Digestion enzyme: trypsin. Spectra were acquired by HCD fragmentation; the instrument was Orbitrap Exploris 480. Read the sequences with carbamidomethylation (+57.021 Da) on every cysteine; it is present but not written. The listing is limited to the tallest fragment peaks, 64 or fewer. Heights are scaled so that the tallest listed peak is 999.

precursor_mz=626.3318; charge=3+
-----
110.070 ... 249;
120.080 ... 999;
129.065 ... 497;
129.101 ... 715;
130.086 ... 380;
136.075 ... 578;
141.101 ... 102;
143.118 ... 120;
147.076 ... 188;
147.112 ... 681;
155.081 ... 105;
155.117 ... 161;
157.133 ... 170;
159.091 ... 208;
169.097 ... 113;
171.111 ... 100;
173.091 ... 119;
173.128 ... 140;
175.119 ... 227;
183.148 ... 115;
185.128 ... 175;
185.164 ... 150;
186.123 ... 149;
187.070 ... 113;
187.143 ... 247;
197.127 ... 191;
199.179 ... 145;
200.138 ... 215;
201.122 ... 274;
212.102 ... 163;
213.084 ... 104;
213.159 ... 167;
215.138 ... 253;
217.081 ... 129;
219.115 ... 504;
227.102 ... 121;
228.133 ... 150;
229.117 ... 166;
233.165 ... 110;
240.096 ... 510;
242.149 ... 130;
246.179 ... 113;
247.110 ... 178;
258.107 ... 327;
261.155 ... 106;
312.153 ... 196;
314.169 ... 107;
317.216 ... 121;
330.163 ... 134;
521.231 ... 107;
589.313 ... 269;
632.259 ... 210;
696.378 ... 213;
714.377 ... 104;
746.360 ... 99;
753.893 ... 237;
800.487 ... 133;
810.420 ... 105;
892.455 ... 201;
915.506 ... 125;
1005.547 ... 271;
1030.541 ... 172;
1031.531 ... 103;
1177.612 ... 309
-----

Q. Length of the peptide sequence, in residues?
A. 16 residues long.

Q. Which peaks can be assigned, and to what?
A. 147.112 [y1 +K]; 246.179 [y2 +V]; 317.216 [y3 +A]; 800.487 [y7]; 915.506 [y8 +D]; 1030.541 [y9 +D]; 1177.612 [y10 +F]; 589.313 [y10²⁺]; 696.378 [y12²⁺ +TL]; 753.893 [y13²⁺ +D]; 810.420 [y14²⁺ +I]; 258.107 [b2 +EQ]; 129.101 [y1-H2O]; 130.086 [y1-NH3]; 240.096 [b2-H2O]; 312.153 [int IDT-H2O]; 330.163 [int IDT]; 120.080 [imm. F]

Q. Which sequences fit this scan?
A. {"EQIDTLFDDVRIDAVK": "90%"}

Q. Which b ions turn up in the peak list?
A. b2.